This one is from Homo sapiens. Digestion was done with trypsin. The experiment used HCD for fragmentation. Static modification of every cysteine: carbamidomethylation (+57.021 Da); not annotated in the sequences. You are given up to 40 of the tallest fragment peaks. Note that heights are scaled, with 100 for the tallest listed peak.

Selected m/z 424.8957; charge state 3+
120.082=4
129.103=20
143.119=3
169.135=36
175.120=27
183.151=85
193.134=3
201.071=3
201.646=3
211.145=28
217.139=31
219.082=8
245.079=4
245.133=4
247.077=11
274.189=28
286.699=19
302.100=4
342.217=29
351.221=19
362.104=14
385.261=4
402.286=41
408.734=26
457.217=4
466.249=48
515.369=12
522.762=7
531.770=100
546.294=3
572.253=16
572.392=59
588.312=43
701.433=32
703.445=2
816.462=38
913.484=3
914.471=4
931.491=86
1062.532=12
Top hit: PLMN(deam)DEGLKVR
Assignment confidence: 0.99
Modifications: deamidation on N4 | Theoretical neutral mass: 1271.6544 Da | Share of listed intensity explained: 91% | Cleavages seen: 10 of 10 | From protein: Aldehyde dehydrogenase, dimeric NADP-preferring (ALDH3A1, P30838) | Organism: Homo sapiens | Measured neutral mass: 1271.665 Da | Residues whose order the peaks leave open: none
Peak annotations: y1 175.120; y2 274.189; y3 402.286; y3++ 201.646; y4 515.369; y5 572.392; y5++ 286.699; y6 701.433; y6++ 351.221; y7 816.462; y7++ 408.734; y8 931.491; y8++ 466.249; y9 1062.532; y9++ 531.770; y10++ 588.312; b2 211.145; b4 457.217; y3-NH3 385.261; y6-H2O++ 342.217; y8-H2O 913.484; y8-NH3 914.471; y9-H2O++ 522.762; b2-H2O 193.134; a2 183.151; internal-LM-CO 217.139; internal-MN(deam)-CO 219.082; internal-DE 245.079; internal-LM 245.133; internal-MN(deam) 247.077; internal-DEG 302.100; internal-MN(deam)D 362.104